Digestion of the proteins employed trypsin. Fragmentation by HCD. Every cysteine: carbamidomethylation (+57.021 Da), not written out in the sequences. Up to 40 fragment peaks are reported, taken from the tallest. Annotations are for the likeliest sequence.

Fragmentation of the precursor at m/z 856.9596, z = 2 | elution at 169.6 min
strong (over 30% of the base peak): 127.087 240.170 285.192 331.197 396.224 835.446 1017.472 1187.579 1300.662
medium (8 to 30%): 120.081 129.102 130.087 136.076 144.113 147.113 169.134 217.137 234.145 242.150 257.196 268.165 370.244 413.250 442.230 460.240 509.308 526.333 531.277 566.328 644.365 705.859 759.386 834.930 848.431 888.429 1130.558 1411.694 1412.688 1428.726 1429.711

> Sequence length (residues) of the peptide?
Peptide length = 15 residues.

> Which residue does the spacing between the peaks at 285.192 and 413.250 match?
Gap 128.058: glutamine (Q), residue mass 128.059.

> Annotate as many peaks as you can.
y(1)+ +K	147.113
y(2)+ +S	234.145
y(3)+ +P	331.197
y(4)+ +E	460.240
y(5)+ +A	531.277
y(6)+ +L	644.365
y(7)+ +D	759.386
y(8)+ +E	888.429
y(9)+ +E	1017.472
y(10)+ +I	1130.558
y(11)+ +G	1187.579
y(12)+ +L	1300.662
y(13)+ +Q	1428.726
b(2)+ +(+43.01)-KL	285.192
b(3)+ +Q	413.250
b(4)+ +L	526.333
y(1)-H2O+	129.102
y(1)-NH3+	130.087
y(4)-H2O+	442.230
y(13)-NH3+	1411.694
y(13)-H2O++	705.859
b(2)-NH3+	268.165
b(3)-NH3+	396.224
b(4)-NH3+	509.308
b(5)-NH3+	566.328
a(1)+	144.113
a(2)+	257.196
int(LQ)	242.150
y(13)-NH3+ isotope	1412.688

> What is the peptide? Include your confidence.
(+43.01)-KLQLGIEEDLAEPSK (confidence 99%)

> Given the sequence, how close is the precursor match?
The m/z should be 856.9569 in theory, so the error is +3.2 ppm.